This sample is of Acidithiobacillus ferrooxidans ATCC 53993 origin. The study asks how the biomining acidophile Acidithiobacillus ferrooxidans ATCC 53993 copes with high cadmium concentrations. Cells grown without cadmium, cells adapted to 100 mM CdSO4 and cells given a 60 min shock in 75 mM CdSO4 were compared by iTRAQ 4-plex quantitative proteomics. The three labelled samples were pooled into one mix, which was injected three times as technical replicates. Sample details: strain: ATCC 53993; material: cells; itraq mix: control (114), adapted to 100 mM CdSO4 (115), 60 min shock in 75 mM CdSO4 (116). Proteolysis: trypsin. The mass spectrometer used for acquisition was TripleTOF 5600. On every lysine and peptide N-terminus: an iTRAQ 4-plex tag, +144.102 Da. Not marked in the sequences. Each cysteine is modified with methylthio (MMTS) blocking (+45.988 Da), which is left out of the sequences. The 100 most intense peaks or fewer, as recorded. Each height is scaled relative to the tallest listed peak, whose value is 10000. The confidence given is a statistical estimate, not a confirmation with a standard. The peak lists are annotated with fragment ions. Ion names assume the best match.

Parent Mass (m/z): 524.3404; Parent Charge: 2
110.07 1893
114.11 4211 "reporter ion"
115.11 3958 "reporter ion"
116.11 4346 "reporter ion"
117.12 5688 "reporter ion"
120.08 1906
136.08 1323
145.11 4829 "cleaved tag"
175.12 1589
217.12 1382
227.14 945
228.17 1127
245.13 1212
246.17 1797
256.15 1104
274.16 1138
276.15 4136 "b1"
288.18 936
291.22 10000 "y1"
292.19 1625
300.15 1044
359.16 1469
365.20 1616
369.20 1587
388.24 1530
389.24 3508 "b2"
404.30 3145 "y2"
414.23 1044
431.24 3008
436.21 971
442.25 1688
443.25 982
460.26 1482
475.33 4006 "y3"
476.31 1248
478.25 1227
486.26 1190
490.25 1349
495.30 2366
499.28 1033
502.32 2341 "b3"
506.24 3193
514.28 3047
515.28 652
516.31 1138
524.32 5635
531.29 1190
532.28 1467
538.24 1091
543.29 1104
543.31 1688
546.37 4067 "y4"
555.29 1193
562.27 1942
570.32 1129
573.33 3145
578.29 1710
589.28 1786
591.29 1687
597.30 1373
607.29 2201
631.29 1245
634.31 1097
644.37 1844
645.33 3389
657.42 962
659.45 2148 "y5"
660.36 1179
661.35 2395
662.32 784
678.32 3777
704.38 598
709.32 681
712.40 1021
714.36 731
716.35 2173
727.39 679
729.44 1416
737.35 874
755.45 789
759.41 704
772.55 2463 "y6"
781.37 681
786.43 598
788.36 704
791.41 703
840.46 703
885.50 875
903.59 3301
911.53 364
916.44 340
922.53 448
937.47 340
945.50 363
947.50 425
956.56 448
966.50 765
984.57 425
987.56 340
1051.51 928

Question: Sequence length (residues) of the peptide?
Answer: Residues: 7.

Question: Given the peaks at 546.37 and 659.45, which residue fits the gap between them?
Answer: A residue mass of 113.08, that of leucine or isoleucine (L/I), matches the observed gap of 113.08.

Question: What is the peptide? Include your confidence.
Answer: MLLAAIK - 99%
Further peaks fit a co-eluting peptide: M[Oxidation]VDTALAM[Oxidation]MGQAR (3+, m/z 524.26): y1 175.12, b3 506.24, b4 607.29, y6 709.32, b6 791.41